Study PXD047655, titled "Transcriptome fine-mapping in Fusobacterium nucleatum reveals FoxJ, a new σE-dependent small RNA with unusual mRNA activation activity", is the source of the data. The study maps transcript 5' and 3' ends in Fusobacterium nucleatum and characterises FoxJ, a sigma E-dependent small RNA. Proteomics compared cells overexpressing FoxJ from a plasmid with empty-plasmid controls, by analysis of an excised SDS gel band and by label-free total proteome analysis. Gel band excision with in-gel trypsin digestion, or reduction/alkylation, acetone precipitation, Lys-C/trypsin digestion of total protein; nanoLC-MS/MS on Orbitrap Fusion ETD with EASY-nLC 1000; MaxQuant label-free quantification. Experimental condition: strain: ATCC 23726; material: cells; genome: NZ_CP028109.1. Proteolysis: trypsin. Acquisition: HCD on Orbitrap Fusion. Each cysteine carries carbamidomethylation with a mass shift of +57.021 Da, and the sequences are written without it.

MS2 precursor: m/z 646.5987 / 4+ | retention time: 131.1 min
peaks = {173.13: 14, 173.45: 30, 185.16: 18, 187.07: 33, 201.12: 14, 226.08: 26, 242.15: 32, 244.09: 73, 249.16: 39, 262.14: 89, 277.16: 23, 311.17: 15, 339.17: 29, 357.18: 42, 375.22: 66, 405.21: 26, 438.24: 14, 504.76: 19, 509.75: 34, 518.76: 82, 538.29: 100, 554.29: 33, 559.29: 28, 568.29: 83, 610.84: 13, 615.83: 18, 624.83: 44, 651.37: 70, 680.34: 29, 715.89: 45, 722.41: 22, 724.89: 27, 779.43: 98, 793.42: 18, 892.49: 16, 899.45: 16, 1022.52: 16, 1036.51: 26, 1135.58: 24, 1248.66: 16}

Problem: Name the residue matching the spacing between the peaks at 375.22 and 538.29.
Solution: Subtraction gives 163.07, which matches the residue mass of tyrosine (Y) (163.06).

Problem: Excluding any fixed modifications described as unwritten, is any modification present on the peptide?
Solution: No modification to report.

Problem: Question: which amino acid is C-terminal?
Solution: Residue: lysine (K).

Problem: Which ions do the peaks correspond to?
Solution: 173.13 = int. IS-28, 187.07 = int. GE, 201.12 = int. IS, 226.08 = b2-18, 242.15 = int. GAL, 244.09 = b2, 249.16 = int. LY-28, 262.14 = y2, 277.16 = int. LY, 339.17 = b3-18, 357.18 = b3, 375.22 = y3, 405.21 = int. GALY, 438.24 = b4-18, 509.75 = b9-18(2+), 518.76 = b9(2+), 538.29 = y4, 559.29 = b10-18(2+), 568.29 = b10(2+), 615.83 = b11-18(2+), 624.83 = b11(2+), 651.37 = y5, 715.89 = b13-18(2+), 722.41 = y6, 724.89 = b13(2+), 779.43 = y7, 899.45 = b8, 1022.52 = y10, 1036.51 = b9, 1135.58 = b10, 1248.66 = b11

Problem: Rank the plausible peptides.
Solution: ENLVDKAEHVIISLGGEGALYIDK (prob. 0.99)

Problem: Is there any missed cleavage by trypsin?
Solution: The missed-cleavage count is 1, with no cut after K6.

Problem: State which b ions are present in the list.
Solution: b2, b3, b8, b9, b10, b11 and b13.